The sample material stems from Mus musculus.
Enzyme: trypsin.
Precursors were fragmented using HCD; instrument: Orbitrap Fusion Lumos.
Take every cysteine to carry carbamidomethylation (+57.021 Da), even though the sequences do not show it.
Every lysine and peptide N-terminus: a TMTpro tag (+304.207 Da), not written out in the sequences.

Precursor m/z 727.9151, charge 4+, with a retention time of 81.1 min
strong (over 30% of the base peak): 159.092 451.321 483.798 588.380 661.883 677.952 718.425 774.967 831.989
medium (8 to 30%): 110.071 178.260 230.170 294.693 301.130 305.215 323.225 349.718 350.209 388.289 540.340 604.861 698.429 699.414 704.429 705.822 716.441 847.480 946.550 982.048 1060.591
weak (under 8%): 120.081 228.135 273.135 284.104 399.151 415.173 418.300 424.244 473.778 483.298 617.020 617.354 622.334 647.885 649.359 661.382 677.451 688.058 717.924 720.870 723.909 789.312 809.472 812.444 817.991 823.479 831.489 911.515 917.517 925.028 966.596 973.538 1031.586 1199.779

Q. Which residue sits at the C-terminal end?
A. Lysine, written K.

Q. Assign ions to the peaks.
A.
110.071: immonium H
159.092: immonium W
228.135: internal NI
273.135: internal NW-CO
294.693: y2 2+
301.130: internal NW
305.215: tag ion
350.209: y3-NH3 2+
415.173: internal NWN
424.244: y4 2+
451.321: y1
473.778: y5 2+
483.798: b3 2+
540.340: b4 2+
588.380: y2
604.861: b5 2+
661.883: b6 2+
698.429: y3-H2O
699.414: y3-NH3
716.441: y3
718.425: b7 2+
774.967: b8 2+
823.479: b9-NH3 2+
831.989: b9 2+
847.480: y4
925.028: b10 2+
946.550: y5
966.596: b3
973.538: b11-NH3 2+
982.048: b11 2+
1031.586: b12 2+
1060.591: y6

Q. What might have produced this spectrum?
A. KNDIENILNWNVMQHK (very high, 99%)

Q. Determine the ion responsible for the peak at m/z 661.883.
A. At m/z 661.883 the ion is b6 2+, which denotes the first 6 residues (KNDIEN), charge 2+.

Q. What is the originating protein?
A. Cytoplasmic aconitate hydratase (Aco1, P28271), residues 57 to 72.

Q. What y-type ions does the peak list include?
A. y1, y2, y3, y4, y5 and y6.

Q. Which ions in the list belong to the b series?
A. b3, b4, b5, b6, b7, b8, b9, b10, b11 and b12.